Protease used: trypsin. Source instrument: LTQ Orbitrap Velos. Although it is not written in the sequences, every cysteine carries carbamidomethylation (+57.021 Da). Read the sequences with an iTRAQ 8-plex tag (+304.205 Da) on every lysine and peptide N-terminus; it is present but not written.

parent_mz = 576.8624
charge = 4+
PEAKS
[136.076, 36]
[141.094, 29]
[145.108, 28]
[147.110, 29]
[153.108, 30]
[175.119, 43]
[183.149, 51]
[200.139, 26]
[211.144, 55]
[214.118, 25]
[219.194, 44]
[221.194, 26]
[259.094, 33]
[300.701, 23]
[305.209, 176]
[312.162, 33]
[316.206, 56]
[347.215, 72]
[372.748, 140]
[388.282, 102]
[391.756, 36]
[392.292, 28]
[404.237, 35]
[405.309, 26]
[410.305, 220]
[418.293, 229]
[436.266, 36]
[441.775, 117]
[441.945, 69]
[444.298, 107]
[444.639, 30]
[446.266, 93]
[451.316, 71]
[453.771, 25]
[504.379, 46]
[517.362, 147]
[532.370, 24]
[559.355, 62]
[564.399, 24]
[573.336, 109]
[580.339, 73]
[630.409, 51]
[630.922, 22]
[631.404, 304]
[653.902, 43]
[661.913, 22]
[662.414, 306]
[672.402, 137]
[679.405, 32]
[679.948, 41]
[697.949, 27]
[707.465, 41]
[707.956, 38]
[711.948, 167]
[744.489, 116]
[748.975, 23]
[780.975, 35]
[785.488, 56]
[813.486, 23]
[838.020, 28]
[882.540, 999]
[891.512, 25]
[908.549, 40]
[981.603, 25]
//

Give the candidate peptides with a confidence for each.
IVNLM[+15.9949]KVPLVQ[+0.9840]GVLR
How sure: confident, 98%

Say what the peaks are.
882.540: y8+, 662.414: b6++, 631.404: b3+, 418.293: b1+, 305.209: tag ion, 711.948: b7++, 517.362: b2+, 672.402: y6+, 441.775: y8++, 744.489: b4+, 573.336: y5+, 444.298: y4+, 580.339: internal M[+15.9949]K, 785.488: y7+, 211.144: internal PL, 183.149: internal PL-CO, 175.119: y1+, 653.902: b6-NH3++, 707.465: y10++, 780.975: y11++, 679.405: internal M[+15.9949]KV, 214.118: internal VN, 891.512: b5+, 981.603: y9+, 748.975: y11-CH4SO++

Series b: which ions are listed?
b1, b2, b3, b4, b5, b6 and b7.